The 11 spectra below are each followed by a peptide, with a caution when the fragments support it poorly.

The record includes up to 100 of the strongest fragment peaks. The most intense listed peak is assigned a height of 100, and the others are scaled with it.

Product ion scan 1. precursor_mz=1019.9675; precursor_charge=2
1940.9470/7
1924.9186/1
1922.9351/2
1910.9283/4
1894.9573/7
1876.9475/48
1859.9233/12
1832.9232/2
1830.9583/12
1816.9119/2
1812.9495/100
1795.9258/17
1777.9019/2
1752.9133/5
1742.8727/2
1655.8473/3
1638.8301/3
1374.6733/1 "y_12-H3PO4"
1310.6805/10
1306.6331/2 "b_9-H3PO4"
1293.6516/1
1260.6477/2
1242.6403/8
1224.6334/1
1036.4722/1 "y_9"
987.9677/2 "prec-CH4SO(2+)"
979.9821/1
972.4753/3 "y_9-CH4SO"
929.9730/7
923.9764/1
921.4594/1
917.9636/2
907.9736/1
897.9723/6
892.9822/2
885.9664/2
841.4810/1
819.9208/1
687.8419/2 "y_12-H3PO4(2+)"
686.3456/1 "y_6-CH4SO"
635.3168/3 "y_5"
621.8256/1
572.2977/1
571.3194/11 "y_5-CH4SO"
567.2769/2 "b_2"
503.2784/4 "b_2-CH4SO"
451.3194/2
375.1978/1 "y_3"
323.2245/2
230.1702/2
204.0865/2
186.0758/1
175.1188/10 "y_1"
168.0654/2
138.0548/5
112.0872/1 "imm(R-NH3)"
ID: (+304.21)-M(+15.99)DS(+79.97)LRGQTDLM(+15.99)AER, high, 90%
Monoisotopic mass: 2037.9185 Da
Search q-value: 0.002
Neutral mass: 2037.920 Da

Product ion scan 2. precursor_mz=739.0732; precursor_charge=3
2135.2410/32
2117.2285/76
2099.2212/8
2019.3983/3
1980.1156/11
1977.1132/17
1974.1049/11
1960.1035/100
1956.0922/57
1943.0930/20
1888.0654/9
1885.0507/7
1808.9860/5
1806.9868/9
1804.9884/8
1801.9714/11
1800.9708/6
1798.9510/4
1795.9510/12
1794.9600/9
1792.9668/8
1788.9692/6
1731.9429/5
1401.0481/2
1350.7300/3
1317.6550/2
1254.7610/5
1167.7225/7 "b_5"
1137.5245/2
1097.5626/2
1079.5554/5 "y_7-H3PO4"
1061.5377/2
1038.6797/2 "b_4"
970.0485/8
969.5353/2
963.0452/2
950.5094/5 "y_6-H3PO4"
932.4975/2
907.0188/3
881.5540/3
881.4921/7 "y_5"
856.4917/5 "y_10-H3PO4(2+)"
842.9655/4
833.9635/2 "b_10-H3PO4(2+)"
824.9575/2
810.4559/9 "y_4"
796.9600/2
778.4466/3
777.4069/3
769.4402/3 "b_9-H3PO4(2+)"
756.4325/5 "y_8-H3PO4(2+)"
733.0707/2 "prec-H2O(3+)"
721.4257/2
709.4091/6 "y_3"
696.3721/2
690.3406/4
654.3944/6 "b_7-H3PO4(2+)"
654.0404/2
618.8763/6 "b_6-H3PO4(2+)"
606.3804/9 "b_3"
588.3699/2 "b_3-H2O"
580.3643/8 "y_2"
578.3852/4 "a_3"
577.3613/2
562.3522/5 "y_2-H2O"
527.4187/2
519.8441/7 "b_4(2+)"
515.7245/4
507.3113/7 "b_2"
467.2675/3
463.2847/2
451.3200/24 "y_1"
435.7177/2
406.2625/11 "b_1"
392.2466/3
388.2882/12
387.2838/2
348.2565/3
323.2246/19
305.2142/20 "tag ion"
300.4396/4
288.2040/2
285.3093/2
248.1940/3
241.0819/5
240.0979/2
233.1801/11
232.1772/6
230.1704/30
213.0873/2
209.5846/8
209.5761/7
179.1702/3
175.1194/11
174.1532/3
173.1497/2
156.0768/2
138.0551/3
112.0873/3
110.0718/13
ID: (+304.21)-TTVK(+304.21)ES(+79.97)ATEEK(+304.21), very high, 99%
Monoisotopic mass: 2214.1966 Da
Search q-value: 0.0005
Neutral mass: 2214.198 Da

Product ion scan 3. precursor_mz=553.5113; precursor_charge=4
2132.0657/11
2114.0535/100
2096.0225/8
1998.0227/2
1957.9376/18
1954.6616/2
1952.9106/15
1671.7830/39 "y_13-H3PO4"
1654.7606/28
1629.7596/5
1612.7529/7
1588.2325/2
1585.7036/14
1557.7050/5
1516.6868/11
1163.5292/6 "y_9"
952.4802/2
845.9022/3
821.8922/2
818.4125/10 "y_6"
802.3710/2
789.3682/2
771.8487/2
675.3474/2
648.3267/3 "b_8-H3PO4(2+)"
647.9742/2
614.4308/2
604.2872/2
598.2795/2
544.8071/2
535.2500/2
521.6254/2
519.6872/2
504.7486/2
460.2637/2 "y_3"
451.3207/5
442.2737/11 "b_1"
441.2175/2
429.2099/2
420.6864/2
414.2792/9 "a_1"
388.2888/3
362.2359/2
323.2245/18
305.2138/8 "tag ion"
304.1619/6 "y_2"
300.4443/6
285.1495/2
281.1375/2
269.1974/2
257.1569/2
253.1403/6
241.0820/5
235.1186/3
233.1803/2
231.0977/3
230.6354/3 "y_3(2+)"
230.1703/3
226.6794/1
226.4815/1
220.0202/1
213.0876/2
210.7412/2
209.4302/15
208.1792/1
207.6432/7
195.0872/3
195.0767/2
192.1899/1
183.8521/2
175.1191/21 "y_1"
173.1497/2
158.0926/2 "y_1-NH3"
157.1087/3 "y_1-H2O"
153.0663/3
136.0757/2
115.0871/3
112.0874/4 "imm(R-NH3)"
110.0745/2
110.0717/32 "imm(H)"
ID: (+304.21)-HPS(+79.97)WRSEETQERER, high, 85%; (+304.21)-HPSWRS(+79.97)EETQERER, very low, 5%
These differ only in where the modification sits.
Monoisotopic mass: 2210.0190 Da
Neutral mass: 2210.016 Da

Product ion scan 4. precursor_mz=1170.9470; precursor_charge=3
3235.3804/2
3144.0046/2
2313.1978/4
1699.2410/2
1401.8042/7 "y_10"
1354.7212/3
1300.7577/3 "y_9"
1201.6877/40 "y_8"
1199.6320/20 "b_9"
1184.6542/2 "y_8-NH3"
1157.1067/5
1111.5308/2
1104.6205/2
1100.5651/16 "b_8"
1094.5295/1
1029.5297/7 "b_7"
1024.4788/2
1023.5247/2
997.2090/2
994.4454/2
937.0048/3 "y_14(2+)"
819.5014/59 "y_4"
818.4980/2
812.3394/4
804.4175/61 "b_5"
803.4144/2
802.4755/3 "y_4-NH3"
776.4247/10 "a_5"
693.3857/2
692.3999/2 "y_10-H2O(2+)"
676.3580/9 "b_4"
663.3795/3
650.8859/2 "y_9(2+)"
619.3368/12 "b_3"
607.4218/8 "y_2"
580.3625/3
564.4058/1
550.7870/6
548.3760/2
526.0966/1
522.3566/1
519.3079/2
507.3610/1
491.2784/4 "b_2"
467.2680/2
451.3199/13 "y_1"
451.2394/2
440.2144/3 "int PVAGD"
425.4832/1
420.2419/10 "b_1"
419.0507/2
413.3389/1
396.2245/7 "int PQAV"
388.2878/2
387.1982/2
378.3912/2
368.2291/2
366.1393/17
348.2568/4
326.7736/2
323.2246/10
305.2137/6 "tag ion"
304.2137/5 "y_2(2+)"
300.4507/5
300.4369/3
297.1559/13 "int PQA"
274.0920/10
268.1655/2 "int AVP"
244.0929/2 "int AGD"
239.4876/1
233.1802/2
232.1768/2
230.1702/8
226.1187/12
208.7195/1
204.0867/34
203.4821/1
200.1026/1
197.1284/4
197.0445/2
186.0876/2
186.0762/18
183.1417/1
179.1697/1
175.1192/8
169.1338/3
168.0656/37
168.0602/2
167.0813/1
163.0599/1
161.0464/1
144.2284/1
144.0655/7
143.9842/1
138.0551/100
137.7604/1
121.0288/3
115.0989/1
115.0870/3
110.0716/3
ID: (+304.21)-DAQGQPQAVPVAGDENEVTVPGLDPDRK(+304.21), very high, 99%
Monoisotopic mass: 3509.8247 Da
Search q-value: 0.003
Neutral mass: 3509.819 Da

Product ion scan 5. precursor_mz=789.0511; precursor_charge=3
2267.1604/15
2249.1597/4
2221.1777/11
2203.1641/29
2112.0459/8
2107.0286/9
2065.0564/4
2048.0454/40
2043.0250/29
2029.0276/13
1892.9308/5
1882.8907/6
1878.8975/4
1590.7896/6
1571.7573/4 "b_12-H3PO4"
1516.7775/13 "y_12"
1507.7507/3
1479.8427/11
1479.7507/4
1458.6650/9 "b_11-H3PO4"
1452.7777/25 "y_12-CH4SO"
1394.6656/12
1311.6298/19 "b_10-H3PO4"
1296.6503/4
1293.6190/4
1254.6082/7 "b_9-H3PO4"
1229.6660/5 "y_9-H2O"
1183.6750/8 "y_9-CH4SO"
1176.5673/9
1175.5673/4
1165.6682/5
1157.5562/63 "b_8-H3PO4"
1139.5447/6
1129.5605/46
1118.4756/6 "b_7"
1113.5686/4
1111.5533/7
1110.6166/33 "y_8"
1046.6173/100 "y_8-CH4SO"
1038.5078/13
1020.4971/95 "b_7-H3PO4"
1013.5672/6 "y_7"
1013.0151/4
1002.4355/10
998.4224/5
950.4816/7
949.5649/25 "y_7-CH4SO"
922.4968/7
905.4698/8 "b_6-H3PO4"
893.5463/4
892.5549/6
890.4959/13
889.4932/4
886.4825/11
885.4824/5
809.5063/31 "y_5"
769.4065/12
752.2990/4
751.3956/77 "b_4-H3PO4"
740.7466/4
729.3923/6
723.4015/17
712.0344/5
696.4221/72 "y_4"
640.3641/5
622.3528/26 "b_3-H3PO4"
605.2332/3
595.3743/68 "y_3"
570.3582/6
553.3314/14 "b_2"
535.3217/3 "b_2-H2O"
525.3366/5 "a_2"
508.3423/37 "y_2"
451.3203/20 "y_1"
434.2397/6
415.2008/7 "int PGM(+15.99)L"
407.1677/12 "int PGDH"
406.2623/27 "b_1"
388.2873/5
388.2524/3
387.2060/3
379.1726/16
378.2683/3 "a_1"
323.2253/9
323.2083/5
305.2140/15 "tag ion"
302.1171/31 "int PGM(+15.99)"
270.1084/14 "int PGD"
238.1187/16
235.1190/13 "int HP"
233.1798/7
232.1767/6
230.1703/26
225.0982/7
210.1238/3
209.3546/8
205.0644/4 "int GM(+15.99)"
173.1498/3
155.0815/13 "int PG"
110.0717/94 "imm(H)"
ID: (+304.21)-TFS(+79.97)EPGDHPGM(+15.99)LTSGK(+304.21), very high, 99%
Monoisotopic mass: 2364.1318 Da
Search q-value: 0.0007
Neutral mass: 2364.131 Da

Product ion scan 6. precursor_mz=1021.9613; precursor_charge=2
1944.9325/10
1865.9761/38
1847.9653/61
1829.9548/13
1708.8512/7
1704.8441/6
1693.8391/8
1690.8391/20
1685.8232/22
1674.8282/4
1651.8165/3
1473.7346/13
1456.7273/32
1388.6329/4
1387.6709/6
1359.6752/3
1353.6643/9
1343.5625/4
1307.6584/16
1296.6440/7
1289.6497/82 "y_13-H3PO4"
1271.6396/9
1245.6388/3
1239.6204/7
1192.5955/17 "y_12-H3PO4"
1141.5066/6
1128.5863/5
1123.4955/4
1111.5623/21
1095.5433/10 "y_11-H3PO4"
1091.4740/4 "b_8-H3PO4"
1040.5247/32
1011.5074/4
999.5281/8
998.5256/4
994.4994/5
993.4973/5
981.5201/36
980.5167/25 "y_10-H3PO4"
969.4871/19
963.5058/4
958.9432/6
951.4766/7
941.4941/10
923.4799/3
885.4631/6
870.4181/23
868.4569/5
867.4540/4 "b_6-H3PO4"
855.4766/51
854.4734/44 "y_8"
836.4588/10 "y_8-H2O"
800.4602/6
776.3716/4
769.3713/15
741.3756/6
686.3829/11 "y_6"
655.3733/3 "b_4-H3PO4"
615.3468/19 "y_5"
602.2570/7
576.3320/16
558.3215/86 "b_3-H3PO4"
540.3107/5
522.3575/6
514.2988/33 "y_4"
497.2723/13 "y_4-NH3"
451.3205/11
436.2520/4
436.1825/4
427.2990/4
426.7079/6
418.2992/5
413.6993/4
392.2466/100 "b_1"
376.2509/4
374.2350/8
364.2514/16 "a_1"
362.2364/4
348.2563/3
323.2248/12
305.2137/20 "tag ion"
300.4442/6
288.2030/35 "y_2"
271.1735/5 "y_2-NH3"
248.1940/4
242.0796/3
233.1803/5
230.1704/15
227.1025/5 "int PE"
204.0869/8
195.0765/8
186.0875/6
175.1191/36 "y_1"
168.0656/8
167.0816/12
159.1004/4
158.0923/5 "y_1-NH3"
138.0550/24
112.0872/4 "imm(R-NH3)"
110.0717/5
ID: (+304.21)-SPS(+79.97)PPDGS(+79.97)PAATPEIR, high, 85%; (+304.21)-S(+79.97)PSPPDGS(+79.97)PAATPEIR, very low, 10%
These differ only in where the modification sits.
Monoisotopic mass: 2041.9084 Da
Neutral mass: 2041.908 Da

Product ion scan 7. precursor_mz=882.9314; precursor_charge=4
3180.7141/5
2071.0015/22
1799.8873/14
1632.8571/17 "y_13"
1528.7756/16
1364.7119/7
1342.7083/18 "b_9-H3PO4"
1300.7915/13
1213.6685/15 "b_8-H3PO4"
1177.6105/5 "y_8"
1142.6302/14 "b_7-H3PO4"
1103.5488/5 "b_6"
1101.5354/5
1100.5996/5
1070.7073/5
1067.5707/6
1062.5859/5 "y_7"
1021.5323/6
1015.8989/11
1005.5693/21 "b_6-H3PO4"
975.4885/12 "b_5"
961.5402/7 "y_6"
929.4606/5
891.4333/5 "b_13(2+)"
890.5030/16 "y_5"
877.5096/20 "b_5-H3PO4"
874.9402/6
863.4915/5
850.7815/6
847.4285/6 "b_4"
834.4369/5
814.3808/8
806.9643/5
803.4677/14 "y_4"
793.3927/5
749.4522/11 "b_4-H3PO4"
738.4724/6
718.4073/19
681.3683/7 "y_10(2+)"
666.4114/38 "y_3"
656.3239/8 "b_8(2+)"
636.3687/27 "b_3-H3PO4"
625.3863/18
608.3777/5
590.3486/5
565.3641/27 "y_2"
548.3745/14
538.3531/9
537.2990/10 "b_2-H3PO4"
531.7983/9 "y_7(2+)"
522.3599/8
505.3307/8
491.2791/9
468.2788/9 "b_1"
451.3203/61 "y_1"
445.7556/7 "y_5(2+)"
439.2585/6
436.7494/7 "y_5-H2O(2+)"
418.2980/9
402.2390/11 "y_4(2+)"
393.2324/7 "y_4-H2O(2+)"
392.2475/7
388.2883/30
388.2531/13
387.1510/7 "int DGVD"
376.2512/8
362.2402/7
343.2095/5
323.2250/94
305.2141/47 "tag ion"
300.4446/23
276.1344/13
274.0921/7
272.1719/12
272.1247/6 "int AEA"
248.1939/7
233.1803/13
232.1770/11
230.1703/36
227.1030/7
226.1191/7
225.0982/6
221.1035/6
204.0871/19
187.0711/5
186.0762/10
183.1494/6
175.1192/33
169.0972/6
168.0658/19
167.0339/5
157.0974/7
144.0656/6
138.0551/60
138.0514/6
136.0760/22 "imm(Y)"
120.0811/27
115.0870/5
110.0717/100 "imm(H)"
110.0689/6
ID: (+304.21)-YS(+79.97)VLQQHAEANGVDGVDALDTASHTNK(+304.21), high, 90%
Monoisotopic mass: 3527.7179 Da
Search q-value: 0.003
Neutral mass: 3527.696 Da

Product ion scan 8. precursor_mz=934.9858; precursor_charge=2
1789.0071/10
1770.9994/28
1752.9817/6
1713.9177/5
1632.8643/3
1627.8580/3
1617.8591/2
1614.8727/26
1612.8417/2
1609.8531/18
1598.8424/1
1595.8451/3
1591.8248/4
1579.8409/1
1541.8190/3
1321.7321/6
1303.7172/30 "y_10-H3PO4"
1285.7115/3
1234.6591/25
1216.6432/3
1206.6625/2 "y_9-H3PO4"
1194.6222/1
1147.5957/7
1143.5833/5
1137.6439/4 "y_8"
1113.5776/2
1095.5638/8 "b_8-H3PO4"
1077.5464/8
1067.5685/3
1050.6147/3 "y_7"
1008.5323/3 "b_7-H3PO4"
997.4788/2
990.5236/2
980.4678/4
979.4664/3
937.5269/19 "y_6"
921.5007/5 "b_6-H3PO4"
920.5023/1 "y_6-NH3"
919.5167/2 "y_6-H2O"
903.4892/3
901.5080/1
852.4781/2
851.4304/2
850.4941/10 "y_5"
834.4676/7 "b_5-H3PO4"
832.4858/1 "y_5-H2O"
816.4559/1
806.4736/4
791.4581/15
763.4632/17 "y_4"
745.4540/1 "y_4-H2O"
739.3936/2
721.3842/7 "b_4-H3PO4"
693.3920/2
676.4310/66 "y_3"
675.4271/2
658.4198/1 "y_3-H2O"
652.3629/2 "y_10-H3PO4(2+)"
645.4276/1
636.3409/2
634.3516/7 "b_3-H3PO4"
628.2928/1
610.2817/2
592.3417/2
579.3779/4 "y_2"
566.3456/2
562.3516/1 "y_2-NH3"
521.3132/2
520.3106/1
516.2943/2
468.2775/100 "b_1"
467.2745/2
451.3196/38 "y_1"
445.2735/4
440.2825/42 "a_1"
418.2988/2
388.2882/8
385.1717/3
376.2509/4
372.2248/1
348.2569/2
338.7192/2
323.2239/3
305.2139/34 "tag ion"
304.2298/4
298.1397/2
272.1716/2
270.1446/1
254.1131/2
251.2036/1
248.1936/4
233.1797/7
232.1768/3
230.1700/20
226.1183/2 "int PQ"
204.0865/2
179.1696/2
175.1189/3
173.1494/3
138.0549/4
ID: (+304.21)-YPS(+79.97)SISSSPQK(+304.21), high, 95%
Monoisotopic mass: 1867.9578 Da
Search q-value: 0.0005
Neutral mass: 1867.957 Da

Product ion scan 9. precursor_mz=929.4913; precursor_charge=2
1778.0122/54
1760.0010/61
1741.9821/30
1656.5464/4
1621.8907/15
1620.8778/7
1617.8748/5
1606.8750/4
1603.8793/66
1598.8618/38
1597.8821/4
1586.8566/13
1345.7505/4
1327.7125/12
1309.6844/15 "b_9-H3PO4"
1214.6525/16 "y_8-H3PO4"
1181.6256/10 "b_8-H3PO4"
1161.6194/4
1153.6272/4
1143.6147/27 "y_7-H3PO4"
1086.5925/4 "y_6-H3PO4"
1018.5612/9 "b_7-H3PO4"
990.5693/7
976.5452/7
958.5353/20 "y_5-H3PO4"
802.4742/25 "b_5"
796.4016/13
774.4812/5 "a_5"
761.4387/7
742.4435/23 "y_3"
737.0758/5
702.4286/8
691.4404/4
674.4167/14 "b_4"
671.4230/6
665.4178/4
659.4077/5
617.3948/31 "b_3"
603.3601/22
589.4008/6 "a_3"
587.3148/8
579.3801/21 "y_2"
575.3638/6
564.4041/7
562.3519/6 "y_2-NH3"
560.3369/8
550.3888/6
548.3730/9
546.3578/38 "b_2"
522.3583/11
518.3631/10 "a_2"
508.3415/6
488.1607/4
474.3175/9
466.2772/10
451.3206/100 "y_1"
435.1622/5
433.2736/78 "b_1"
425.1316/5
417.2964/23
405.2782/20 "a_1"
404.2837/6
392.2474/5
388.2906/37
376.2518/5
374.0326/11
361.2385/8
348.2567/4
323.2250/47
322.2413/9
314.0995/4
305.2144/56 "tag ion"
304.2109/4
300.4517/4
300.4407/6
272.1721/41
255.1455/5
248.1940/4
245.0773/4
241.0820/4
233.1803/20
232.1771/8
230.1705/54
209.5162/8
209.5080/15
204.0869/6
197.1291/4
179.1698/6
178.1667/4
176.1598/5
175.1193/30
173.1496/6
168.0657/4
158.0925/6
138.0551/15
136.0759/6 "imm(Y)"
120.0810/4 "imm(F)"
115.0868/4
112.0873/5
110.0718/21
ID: (+304.21)-QLAGQS(+79.97)FYQK(+304.21), very high, 99%
Monoisotopic mass: 1856.9683 Da
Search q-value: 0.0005
Neutral mass: 1856.968 Da

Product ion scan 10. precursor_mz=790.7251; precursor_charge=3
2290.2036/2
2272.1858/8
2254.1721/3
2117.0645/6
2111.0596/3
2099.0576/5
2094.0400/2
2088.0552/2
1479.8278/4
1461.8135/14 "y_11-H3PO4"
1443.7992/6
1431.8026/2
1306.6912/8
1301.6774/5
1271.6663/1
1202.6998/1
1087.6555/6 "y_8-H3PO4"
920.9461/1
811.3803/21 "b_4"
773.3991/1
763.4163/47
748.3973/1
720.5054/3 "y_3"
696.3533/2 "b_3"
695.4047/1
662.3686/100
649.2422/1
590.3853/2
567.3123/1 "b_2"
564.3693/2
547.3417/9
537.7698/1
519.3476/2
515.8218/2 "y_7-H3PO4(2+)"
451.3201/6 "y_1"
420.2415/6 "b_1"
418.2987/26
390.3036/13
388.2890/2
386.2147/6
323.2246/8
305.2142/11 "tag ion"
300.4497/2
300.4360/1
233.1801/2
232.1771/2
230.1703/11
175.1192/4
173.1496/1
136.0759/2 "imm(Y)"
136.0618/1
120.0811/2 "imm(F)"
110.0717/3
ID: (+304.21)-DFEDPYNGPGSS(+79.97)LRK(+304.21), low, 50%; (+304.21)-DFEDPYNGPGS(+79.97)SLRK(+304.21), low, 45%
These differ only in where the modification sits.
Neutral mass: 2369.153 Da

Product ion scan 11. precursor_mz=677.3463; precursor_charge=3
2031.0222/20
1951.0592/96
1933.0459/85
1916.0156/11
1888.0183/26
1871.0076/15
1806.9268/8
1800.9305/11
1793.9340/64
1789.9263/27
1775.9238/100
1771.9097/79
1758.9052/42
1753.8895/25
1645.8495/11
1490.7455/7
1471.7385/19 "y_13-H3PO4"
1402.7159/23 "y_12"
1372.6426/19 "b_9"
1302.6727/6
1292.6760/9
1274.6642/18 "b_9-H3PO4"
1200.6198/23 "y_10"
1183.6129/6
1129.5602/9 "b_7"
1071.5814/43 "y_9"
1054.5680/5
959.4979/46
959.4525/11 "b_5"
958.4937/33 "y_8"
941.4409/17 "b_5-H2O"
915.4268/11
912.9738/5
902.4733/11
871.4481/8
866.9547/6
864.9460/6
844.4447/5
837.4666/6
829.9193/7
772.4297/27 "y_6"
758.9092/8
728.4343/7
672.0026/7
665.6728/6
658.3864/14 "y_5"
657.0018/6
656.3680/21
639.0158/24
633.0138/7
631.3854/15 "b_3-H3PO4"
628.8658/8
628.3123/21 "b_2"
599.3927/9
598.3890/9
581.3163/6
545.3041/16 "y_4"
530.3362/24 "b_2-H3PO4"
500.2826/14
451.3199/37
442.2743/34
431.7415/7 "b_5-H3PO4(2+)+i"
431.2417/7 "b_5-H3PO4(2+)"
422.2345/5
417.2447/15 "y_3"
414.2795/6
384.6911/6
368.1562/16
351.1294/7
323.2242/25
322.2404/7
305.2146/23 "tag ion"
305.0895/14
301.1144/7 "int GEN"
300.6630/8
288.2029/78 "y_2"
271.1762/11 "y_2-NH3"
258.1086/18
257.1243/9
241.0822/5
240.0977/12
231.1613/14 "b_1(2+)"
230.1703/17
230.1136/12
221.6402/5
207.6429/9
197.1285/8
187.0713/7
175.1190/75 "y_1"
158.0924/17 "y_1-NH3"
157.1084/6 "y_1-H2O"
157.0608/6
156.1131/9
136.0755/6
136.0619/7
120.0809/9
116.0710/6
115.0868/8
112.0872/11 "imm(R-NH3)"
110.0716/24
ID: (+304.21)-RS(+79.97)TTELGENLQELR, high, 90%; (+304.21)-RST(+79.97)TELGENLQELR, very low, 5%
These differ only in where the modification sits.
Monoisotopic mass: 2029.0166 Da
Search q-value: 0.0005
Neutral mass: 2029.017 Da

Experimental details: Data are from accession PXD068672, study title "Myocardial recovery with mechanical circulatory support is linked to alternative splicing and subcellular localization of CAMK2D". Material from Homo sapiens was analysed. SP3 digestion with Lys-C/trypsin, serial TiO2 then Fe-NTA phosphopeptide enrichment, TMTpro labelling, high-pH reversed-phase fractionation into 12 fractions, nanoLC C18 on Q Exactive HF-X, MS2 by HCD. Protease for the digest: trypsin. The spectra were recorded on Q Exactive HF-X. Processing: isotope clusters collapsed and converted to charge 1; other peaks left as measured.